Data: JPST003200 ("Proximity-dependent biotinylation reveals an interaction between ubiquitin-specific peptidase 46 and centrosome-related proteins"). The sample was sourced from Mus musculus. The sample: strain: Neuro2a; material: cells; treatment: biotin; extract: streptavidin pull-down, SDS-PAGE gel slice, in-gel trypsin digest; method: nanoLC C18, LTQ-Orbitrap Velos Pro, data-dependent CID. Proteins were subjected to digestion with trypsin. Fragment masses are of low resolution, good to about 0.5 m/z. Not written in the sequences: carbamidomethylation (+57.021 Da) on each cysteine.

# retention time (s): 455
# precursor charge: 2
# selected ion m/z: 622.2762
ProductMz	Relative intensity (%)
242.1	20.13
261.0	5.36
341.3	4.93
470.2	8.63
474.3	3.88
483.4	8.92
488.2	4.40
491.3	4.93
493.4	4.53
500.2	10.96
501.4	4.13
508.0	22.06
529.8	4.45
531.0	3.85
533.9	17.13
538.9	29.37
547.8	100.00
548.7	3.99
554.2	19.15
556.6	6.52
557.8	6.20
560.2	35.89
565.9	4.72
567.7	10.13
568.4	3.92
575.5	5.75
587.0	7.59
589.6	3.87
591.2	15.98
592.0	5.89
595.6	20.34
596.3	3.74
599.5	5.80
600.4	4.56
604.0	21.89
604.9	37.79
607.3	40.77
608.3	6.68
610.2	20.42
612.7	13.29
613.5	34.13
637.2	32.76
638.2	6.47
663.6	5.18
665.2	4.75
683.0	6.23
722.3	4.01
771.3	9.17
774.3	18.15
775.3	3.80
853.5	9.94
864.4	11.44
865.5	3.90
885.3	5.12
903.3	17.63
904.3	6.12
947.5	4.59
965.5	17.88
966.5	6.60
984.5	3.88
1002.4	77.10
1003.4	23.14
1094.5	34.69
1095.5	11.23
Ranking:
* LQVEHPCTEM | very high, 99%
Elemental formula: C51H82N14O18S2
Mass error: +0.4 ppm
Explained intensity: 56%
Cleavages seen: 8 of 9
Residues the ladder does not order: P6-C7
Annotated peaks:
547.8: b9++
1002.4: y8+
607.3: b5+
1094.5: b9+
613.5: parent-H2O++
637.2: y5+
1003.4: y8+ iso1
242.1: b2+
774.3: y6+
965.5: b8+
903.3: y7+
864.4: b7+
1095.5: b9+ iso1
483.4: b8++
470.2: b4+
608.3: b5+ iso1
966.5: b8+ iso1
638.2: y5+ iso1
904.3: y7+ iso1
261.0: y2-H2O+
885.3: y7-H2O+
341.3: b3+
565.9: y9++
947.5: b8-H2O+
865.5: b7+ iso1
984.5: y8-H2O+
775.3: y6+ iso1